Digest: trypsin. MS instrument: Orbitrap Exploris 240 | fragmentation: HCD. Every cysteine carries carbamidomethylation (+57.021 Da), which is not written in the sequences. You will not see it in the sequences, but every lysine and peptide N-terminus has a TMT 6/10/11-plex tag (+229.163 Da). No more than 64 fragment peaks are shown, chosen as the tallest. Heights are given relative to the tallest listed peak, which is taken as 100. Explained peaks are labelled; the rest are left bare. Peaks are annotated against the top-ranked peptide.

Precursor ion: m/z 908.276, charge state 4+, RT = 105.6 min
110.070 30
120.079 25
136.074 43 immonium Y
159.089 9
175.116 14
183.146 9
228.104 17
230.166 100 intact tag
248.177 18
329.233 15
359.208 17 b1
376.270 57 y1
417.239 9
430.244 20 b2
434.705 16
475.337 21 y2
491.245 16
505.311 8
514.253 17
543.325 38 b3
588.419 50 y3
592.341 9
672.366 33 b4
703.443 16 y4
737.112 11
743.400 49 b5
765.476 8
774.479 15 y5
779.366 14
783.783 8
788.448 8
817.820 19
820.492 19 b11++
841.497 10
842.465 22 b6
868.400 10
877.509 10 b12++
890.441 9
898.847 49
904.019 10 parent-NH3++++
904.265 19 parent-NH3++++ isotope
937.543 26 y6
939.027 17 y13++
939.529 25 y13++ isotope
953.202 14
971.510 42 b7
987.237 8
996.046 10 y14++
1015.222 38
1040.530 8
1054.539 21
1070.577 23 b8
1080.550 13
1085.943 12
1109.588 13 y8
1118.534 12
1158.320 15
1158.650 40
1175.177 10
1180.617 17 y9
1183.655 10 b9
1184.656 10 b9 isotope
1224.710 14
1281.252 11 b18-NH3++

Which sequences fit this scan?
{"EALEAVEVLVKNPKLEAGDYADLVK": "99%"}

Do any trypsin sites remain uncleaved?
2, C-terminal to K11 and K14.

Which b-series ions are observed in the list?
b1, b2, b3, b4, b5, b6, b7, b8, b9, b11 and b12.